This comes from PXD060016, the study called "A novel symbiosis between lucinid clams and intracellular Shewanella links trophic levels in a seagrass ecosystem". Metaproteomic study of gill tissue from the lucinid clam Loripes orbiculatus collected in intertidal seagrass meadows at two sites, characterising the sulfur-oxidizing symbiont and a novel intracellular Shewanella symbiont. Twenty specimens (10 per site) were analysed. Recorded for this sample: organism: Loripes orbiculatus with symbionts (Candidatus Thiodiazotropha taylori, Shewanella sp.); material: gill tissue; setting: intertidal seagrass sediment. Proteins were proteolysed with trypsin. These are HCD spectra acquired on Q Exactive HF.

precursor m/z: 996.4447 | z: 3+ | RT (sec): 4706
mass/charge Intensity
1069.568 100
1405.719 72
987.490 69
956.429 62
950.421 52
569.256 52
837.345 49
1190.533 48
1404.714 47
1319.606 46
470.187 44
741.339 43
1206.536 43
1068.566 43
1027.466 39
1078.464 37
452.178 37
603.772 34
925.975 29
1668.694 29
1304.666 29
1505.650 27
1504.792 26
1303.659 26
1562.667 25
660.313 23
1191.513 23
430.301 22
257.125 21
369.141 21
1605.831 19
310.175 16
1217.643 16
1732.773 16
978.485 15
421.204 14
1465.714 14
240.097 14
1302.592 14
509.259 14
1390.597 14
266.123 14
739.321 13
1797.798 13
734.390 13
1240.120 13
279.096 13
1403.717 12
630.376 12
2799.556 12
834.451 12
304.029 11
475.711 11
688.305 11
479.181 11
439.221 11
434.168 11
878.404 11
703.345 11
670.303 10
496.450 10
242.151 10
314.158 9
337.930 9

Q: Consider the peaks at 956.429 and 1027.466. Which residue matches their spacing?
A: Taking the difference yields 71.037, in agreement with alanine (A), residue mass 71.037.

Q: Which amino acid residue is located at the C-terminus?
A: K = lysine.

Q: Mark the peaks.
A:
266.123: b2
310.175: y2
421.204: y3-18
439.221: y3
475.711: b8(2+)
603.772: b10(2+)
660.313: b11(2+)
741.339: y6
837.345: b7
950.421: b8
956.429: y8
1027.466: y9
1078.464: b9
1190.533: y10
1206.536: b10
1302.592: b11-17
1319.606: b11
1390.597: y12
1505.650: y13
1668.694: y14
1797.798: b15

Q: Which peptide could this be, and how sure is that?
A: HQPTDEEIQQIYDAEYASQSNTEYK (high, 99%)

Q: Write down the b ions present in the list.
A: b2, b7, b8, b9, b10, b11 and b15.

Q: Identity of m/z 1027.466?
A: Ion: y9. m/z: 1027.466. Corresponds to the last 9 residues (ASQSNTEYK), charge 1+.

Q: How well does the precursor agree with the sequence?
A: Calculated m/z 996.4441 implies an error of +0.6 ppm.